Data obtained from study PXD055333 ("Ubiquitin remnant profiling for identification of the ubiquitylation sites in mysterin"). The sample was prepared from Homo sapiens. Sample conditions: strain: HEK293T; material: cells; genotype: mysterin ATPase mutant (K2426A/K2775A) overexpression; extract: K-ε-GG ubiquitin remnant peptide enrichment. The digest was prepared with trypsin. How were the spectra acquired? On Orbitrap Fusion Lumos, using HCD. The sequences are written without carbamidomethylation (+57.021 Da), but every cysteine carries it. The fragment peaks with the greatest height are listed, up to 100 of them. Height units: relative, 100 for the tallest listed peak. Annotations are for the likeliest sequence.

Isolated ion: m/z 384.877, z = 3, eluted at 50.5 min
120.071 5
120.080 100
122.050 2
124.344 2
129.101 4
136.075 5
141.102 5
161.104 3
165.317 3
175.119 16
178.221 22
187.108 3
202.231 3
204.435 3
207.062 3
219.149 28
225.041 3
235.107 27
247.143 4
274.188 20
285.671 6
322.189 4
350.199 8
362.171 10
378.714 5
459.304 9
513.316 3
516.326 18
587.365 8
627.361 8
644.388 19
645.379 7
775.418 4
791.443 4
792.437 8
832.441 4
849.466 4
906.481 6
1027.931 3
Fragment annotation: y1 = 175.119, y2 = 274.188, y3 = 516.326, y4 = 644.388, y5 = 791.443, y6 = 906.481, b2 = 247.143, b3 = 362.171, y4-NH3 = 627.361, a2 = 219.149, imm(F) = 120.080
Proposed peptide: FVDFQK(+114.04)VR, 0.99
Modified residues: a diglycine remnant of ubiquitin on K6
Elemental formula: C53H81N15O14
Calculated mass: 1151.6087 Da
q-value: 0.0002
Organism: Homo sapiens
Measured neutral mass: 1151.609 Da
Residues whose order the peaks leave open: F1-V2